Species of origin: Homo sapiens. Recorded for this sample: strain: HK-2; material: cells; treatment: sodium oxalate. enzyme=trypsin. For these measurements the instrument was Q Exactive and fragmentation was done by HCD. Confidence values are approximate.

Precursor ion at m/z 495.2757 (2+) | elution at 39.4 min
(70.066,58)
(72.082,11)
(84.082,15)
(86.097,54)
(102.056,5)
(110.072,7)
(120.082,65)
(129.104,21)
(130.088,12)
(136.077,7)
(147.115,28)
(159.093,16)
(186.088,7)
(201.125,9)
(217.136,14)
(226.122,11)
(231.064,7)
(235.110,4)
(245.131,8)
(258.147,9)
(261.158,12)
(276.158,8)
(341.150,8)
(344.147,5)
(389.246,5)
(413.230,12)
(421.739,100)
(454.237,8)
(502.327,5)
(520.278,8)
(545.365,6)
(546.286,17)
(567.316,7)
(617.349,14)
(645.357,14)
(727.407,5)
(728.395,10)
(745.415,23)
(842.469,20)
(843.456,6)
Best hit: FPQDLLEK
Match probability: 99%
PTMs: none
Elemental formula: C46H72N10O14
Error: +14.0 ppm
Backbone bonds with an ion: 7 of 7
Source protein: Signal peptide peptidase (HM13, Q8TCT9)
Protein positions: 244-251
Neutral mass: 988.537 Da
Specificity: one end was not made by the enzyme
Order taken from the database: none
Labelled peaks:
421.74: y7^2
120.08: Imm-F
70.07: Imm-P
86.10: Imm-L/I
147.12: y1
745.42: y6
129.10: y1-H2O
842.47: y7
84.08: Imm-K-NH3
217.14: a2
617.35: y5
130.09: y1-NH3
413.23: y7-NH3^2
226.12: internal-PQ
728.40: y6-NH3
258.15: y2-H2O
276.16: y2
341.15: internal-PQD
245.13: b2
567.32: internal-PQDLL
389.25: y3
502.33: y4
102.06: Imm-E
727.41: y6-H2O